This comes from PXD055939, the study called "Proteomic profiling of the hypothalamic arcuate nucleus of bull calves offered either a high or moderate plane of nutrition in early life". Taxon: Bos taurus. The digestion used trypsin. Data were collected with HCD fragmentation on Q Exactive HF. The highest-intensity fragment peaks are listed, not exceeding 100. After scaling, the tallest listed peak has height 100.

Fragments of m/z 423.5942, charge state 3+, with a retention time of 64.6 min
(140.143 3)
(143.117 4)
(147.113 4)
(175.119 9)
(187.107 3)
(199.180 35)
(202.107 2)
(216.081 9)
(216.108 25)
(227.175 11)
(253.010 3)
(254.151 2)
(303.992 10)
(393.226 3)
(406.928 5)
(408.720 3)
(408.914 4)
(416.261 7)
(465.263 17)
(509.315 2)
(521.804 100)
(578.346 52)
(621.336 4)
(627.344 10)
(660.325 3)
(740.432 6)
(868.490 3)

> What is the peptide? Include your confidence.
LLLLREDLQR
How sure: almost certain
Other contenders: nothing close

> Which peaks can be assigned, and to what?
175.12 -> y1; 199.18 -> a2; 227.18 -> b2; 408.72 -> y6^2; 416.26 -> y3; 465.26 -> y7^2; 521.80 -> y8^2; 578.35 -> y9^2; 660.33 -> y5

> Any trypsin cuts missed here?
1 (after R5).

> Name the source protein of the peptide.
Thyrotropin releasing hormone (A0A2V2), residues 179 to 188; the same sequence is also encoded elsewhere (other genes: 1).

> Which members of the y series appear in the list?
y1, y3, y5, y6, y7, y8 and y9.

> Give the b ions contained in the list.
b2.